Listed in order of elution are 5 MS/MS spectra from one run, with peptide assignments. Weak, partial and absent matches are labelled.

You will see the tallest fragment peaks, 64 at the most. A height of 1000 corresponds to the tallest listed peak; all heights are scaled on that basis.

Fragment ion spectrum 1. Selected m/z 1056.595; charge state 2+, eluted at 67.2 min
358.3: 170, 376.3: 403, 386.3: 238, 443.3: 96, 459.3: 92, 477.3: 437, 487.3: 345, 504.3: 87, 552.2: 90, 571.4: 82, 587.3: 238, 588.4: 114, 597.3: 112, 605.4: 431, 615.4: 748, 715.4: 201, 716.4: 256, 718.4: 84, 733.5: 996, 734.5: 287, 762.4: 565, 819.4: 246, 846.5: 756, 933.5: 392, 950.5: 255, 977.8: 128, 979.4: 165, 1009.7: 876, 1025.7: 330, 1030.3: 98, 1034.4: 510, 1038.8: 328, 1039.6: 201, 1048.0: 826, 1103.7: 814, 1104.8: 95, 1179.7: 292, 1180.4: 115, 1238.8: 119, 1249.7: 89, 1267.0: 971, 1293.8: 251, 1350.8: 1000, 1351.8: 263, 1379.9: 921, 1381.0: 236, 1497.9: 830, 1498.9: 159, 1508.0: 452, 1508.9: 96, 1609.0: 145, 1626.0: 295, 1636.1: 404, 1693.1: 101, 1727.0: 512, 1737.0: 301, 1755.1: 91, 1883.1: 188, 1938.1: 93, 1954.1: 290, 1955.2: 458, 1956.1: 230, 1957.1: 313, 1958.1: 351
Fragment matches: 376.3 -> y(1), 477.3 -> y(2), 605.4 -> y(3), 733.5 -> y(4), 846.5 -> y(5), 1009.7 -> y(6), 1179.7 -> y(7), 1293.8 -> y(8), 1350.8 -> y(9), 1497.9 -> y(10), 1626.0 -> y(11), 1727.0 -> y(12), 386.3 -> b(2), 487.3 -> b(3), 615.4 -> b(4), 762.4 -> b(5), 819.4 -> b(6), 933.5 -> b(7), 1103.7 -> b(8), 1267.0 -> b(9), 1379.9 -> b(10), 1508.0 -> b(11), 1636.1 -> b(12), 1737.0 -> b(13), 715.4 -> y(4)-H2O, 716.4 -> y(4)-NH3, 1609.0 -> y(11)-NH3, 597.3 -> b(4)-H2O, 1249.7 -> b(9)-NH3, 358.3 -> a(2) or y(1)-H2O, 459.3 -> a(3) or y(2)-H2O, 587.3 -> a(4) or y(3)-H2O, 1048.0 -> parent-H2O++, 1104.8 -> b(8) iso1, 1351.8 -> y(9) iso1, 1381.0 -> b(10) iso1, 1498.9 -> y(10) iso1, 1508.9 -> b(11) iso1
Peptide call: [TMT6plex]-GVTQFGNK[Acetyl]YIQQTK[TMT6plex] (very high)
Organism: Homo sapiens; Order not fixed by the main ion series: G1-V2

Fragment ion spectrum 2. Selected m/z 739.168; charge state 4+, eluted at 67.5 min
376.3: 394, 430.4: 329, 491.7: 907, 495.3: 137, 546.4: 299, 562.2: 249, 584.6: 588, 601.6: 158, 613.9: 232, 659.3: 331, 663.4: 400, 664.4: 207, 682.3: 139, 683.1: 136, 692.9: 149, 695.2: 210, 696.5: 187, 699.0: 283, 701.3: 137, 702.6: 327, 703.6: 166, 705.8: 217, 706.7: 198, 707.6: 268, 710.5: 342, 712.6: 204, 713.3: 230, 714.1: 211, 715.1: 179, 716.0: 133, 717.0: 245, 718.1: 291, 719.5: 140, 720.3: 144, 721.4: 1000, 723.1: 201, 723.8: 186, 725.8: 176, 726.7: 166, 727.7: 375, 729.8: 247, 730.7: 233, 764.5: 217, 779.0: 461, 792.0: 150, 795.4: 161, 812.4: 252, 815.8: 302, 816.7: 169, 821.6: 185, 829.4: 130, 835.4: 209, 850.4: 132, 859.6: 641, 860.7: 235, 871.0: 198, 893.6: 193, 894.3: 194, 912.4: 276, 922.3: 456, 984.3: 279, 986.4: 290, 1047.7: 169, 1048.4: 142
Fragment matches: 376.3 -> y(1), 562.2 -> y(3), 663.4 -> y(4), 859.6 -> y(6), 430.4 -> y(6)++, 795.4 -> y(13)++, 893.6 -> y(15)++, 922.3 -> y(16)++, 713.3 -> b(5), 812.4 -> b(6), 491.7 -> b(7)++, 584.6 -> b(9)++, 725.8 -> b(12)++, 1047.7 -> b(18)++, 664.4 -> y(4) iso1, 860.7 -> y(6) iso1
Peptide call: [TMT6plex]-VSTPVVK[Acetyl]QGPVSQSATQQPVTADK[TMT6plex] at M+1 (very high)
Organism: Homo sapiens; Order not fixed by the main ion series: V1-V5, P10-V11, Q13-Q18, P19-V20, A22-D23

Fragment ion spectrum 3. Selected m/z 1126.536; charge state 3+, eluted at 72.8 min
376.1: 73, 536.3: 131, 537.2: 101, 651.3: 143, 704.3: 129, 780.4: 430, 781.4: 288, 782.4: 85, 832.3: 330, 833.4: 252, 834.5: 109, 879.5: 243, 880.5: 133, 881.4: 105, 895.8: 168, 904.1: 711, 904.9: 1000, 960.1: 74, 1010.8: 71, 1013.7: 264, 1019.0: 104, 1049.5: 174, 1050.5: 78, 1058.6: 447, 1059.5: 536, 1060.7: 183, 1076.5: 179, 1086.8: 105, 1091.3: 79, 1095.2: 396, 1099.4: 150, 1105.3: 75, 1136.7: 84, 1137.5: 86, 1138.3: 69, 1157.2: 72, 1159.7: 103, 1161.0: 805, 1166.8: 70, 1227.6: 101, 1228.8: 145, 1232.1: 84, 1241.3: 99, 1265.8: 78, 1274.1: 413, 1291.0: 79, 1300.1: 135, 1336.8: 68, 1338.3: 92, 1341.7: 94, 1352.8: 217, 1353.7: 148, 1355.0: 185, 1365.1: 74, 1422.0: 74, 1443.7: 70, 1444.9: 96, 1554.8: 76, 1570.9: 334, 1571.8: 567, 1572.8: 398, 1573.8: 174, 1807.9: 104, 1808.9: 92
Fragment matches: 376.1 -> y(1), 536.3 -> y(2), 651.3 -> y(3), 780.4 -> y(4), 879.5 -> y(5), 1049.5 -> y(6), 1136.7 -> y(7), 1265.8 -> y(8), 1352.8 -> y(9), 904.1 -> y(13)++, 704.3 -> b(4), 832.3 -> b(5), 1058.6 -> b(7), 1341.7 -> b(10), 1570.9 -> b(12), 1137.5 -> b(8)-H2O, 1355.0 -> b(22)-H2O++, 880.5 -> y(5) iso1, 1050.5 -> y(6) iso1, 1353.7 -> y(9) iso1
Peptide call: [TMT6plex]-MEVDQPEPADTQPEDISESK[Acetyl]VEDC[Carbamidomethyl]K[TMT6plex] at M+1 (high)
Organism: Homo sapiens; Order not fixed by the main ion series: M1-D4, P6-E7, P8-D10, T11-Q12, P13-I16

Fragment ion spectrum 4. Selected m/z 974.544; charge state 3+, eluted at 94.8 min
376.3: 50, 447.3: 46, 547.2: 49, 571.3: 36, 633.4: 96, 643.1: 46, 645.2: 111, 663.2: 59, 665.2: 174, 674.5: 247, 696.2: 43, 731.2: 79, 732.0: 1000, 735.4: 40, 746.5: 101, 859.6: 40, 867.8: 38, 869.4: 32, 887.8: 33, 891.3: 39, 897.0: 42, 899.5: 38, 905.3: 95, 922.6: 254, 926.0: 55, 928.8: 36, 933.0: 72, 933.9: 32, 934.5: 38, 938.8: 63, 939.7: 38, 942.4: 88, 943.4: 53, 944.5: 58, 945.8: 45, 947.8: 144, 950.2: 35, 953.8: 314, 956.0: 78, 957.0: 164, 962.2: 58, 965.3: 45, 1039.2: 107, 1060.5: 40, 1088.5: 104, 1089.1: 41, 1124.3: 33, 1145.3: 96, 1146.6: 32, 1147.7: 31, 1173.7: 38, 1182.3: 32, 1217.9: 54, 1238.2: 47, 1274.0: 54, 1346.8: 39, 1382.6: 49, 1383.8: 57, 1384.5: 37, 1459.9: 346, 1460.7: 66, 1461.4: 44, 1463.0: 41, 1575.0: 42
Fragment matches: 376.3 -> y(1), 447.3 -> y(2), 633.4 -> y(4), 746.5 -> y(5), 1060.5 -> y(8), 1459.9 -> y(12), 1575.0 -> y(13), 1124.3 -> y(17)++, 674.5 -> b(8)++, 1463.0 -> b(9), 732.0 -> b(9)++, 1039.2 -> b(15)++, 1088.5 -> b(16)++, 1145.3 -> b(17)++, 1173.7 -> b(18)++, 1238.2 -> b(19)++, 942.4 -> y(7)-NH3, 922.6 -> b(13)-H2O++, 943.4 -> y(7)-NH3 iso1, 1460.7 -> y(12) iso1
Peptide call: [TMT6plex]-GFIQSLK[TMT6plex]DDPSQSTNVLGEAK[TMT6plex] (very high)
Organism: Staphylococcus aureus; Order not fixed by the main ion series: G1-Q4, S5-D8, P10-S13, T14-N15

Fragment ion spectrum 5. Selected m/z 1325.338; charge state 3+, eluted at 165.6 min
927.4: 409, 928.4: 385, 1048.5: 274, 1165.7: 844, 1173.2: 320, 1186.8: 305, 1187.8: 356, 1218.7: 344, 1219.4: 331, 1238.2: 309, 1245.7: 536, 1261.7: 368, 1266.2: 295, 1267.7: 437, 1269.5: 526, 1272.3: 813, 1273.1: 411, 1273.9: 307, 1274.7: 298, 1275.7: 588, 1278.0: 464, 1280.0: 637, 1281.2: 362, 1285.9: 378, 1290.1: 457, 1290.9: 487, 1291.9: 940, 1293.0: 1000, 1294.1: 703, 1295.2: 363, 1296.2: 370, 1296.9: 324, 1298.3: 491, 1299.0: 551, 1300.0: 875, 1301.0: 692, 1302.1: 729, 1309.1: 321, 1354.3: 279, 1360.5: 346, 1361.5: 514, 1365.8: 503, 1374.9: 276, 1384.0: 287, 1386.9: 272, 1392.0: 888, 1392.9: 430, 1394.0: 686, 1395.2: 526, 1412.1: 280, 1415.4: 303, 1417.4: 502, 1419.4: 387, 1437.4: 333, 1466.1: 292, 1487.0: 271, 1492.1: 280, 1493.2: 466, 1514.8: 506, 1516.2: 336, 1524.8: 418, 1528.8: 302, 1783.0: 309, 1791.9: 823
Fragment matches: 927.4 -> y(7), 1186.8 -> y(10), 1048.5 -> b(7), 1394.0 -> b(23)++, 1437.4 -> b(24)++
Peptide call: [TMT6plex]-YPQAVFLEVDVHQC[Carbamidomethyl]QGTAATNNISATPTFLFFR at M+2 (low); [TMT6plex]-FNFLAPELPAVSEFSTSETM[Oxidation]GHSADRLAAAFAVSR at M+2 (very low); [TMT6plex]-YPQAVFLEVDVHQC[Carbamidomethyl]QGTAATNN[Deamidated]ISATPTFLFFR at M+1 (very low)

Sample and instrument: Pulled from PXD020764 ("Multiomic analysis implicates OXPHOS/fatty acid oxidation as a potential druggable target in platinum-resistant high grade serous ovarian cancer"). Taxon: Homo sapiens. Sample conditions: material: cells; health: high grade serous ovarian cancer; extract: acetyl-lysine peptide enrichment (acetylome); multiplexed conditions: cell line pairs (platinum-sensitive and resistant), carboplatin 8 h, 24 h or vehicle, plus bridge channel. The protease used was trypsin. MS instrument: Orbitrap Fusion | fragmentation: CID. Low-resolution MS/MS; allow 0.5 m/z on fragment masses.